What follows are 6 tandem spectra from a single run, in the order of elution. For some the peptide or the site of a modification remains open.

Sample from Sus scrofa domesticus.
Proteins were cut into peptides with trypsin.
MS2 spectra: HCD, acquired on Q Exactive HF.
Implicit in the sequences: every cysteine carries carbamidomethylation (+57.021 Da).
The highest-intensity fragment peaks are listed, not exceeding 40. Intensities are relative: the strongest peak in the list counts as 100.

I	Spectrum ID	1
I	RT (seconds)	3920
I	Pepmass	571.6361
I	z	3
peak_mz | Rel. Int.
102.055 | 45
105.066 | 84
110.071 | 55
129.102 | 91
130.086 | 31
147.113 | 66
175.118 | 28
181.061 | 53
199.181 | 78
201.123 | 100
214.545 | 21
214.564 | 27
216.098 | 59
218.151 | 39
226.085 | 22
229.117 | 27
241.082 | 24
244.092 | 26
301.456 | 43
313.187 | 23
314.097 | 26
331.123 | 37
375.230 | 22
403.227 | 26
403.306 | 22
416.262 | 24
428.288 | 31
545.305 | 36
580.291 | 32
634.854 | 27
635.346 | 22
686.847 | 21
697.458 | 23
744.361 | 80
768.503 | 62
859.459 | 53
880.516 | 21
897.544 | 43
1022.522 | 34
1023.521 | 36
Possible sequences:
  SQDIENQEALRPLAK at M+1, 95%
Modifications: none | Theoretical neutral mass: 1710.8901 Da | Matched intensity: 43%
Peak labels: 102.055 imm. E; 129.102 y1-H2O; 130.086 y1-NH3; 147.113 y1; 201.123 y2-NH3; 216.098 b2; 218.151 y2; 314.097 b3-NH3; 331.123 b3; 428.288 y4; 634.854 y11++; 697.458 y6; 768.503 y7; 880.516 y8-NH3; 897.544 y8

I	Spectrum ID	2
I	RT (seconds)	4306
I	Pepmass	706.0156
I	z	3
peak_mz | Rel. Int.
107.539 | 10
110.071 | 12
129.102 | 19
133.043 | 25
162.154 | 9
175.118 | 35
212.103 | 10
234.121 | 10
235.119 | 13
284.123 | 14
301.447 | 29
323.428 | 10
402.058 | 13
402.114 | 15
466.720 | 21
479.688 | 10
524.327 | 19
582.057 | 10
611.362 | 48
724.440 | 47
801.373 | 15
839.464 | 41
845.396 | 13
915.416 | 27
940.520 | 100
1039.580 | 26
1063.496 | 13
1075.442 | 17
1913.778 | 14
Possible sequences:
  KPADGASSSNCVTDISHLVR at M+2, 99%
Modifications: only the fixed ones | Theoretical neutral mass: 2113.0222 Da | Matched intensity: 68%
Peak labels: 110.071 imm. H; 133.043 imm. C(cam); 175.118 y1; 235.119 b5++; 284.123 internal-PAD; 524.327 y4; 611.362 y5; 724.440 y6; 801.373 b9; 839.464 y7; 915.416 b10; 940.520 y8; 1039.580 y9; 1075.442 b11

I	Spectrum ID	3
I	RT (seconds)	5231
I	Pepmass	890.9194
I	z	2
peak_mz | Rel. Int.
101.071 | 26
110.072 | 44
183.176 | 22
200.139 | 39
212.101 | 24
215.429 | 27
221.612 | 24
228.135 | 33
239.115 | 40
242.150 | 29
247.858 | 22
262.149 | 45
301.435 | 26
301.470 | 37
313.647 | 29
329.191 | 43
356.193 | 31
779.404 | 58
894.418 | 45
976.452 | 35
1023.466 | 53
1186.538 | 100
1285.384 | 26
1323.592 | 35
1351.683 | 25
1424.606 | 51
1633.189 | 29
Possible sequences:
  NLQTHYEDFLQESR at M+1, 99%
Modifications: none | Theoretical neutral mass: 1778.8224 Da | Matched intensity: 58%
Peak labels: 101.071 imm. Q; 110.072 imm. H; 200.139 a2; 228.135 b2; 239.115 internal-TH; 242.150 internal-LQ; 262.149 y2; 356.193 b3; 779.404 y6; 894.418 y7; 1023.466 y8; 1186.538 y9; 1323.592 y10

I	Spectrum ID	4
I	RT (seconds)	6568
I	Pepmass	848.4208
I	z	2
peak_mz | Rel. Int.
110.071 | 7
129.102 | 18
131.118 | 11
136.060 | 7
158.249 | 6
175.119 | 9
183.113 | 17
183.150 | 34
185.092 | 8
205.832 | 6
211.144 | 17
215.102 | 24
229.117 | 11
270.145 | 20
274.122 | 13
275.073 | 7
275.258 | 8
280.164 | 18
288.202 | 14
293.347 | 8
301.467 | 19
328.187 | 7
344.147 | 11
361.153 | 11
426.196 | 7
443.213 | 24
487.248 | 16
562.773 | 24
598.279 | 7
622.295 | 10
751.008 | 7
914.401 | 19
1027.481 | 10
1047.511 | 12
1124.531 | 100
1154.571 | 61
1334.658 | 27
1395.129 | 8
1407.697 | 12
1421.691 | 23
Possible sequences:
  ICSPLPLYEMQTSR at M+1, 99%
Modifications: only the fixed ones | Theoretical neutral mass: 1693.8168 Da | Matched intensity: 36%
Peak labels: 175.119 y1; 274.122 b2; 361.153 b3; 562.773 y9++; 622.295 y5; 914.401 y7; 1027.481 y8; 1124.531 y9; 1334.658 y11; 1421.691 y12

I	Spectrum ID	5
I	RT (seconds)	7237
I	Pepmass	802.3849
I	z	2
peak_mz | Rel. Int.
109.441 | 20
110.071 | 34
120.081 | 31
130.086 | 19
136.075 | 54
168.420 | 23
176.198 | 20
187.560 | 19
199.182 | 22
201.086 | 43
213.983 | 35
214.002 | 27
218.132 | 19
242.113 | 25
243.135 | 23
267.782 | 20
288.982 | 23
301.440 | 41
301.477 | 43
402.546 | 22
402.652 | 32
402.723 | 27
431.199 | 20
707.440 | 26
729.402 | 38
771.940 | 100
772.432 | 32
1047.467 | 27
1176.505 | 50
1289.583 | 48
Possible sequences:
  EAILEEDDDLWVR at M+1, 70%
Peak labels: 201.086 b2; 1047.467 y8; 1176.505 y9; 1289.583 y10

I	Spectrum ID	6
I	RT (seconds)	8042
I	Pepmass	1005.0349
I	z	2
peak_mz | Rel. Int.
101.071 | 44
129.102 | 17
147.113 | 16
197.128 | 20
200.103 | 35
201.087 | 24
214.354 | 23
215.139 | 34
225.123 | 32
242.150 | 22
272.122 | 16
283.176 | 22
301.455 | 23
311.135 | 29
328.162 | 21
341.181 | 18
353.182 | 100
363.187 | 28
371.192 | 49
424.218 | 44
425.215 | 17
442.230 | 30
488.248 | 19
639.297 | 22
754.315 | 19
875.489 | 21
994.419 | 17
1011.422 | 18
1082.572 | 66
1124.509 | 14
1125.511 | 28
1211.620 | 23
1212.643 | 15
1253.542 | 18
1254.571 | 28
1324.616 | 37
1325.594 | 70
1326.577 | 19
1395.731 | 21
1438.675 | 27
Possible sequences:
  ELAEAVALEPELAALPSER at M+1, 50%
Peak labels: 215.139 a2; 225.123 b2-H2O; 488.248 y4; 1082.572 y10; 1211.620 y11; 1395.731 y13